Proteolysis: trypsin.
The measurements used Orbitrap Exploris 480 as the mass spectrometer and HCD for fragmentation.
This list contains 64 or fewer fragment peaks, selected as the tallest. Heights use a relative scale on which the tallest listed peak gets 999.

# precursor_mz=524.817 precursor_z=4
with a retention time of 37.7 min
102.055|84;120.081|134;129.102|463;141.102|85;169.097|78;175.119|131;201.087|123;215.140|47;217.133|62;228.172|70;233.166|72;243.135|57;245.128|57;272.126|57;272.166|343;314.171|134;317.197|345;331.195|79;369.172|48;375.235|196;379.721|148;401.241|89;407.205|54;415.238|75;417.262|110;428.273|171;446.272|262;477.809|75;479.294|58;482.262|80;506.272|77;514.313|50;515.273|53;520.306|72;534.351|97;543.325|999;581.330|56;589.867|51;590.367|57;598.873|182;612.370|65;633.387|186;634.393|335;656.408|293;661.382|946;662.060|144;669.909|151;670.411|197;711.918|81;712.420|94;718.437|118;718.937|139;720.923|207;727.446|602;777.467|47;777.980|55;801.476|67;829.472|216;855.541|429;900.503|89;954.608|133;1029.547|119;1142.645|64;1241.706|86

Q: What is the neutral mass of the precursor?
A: 2095.239 Da, the result of (m/z minus 1.00728) times 4.

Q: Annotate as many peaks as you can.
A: 102.055: imm. E, 120.081: imm. F, 141.102: PA-CO internal, 169.097: PA internal, 175.119: y1+, 201.087: AE internal, 215.140: EL-CO internal, 217.133: PF-CO internal, 228.172: VK internal, 233.166: a2+, 243.135: EL internal, 245.128: PF internal, 272.126: AAE internal, 272.166: y5++, 314.171: AEL internal, 331.195: b5++, 375.235: y3+, 379.721: b6++, 415.238: b7++, 417.262: b3+, 428.273: y8++, 446.272: y4+, 477.809: y9++, 479.294: y14+++, 482.262: PAAEL internal, 506.272: b9-H2O++, 514.313: b4+, 534.351: y10++, 543.325: y5+, 581.330: PAAELV internal, 589.867: y11-H2O++, 590.367: y11-H2O++ M+1, 598.873: y11++, 633.387: a5+, 634.393: y12++, 656.408: y6+, 661.382: b5+, 669.909: y13++, 670.411: y13++ M+1, 711.918: b13-H2O++, 712.420: b13-H2O++ M+1, 718.437: y14++, 718.937: y14++ M+1, 720.923: b13++, 727.446: y7+, 777.467: b14++, 801.476: a7+, 829.472: b7+, 855.541: y8+, 900.503: b8+, 954.608: y9+, 1029.547: b9+, 1142.645: b10+, 1241.706: b11+

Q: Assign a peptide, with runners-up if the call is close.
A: LFRPFPAAELVKALPATVR - very high

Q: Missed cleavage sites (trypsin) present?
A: 1, C-terminal to K12.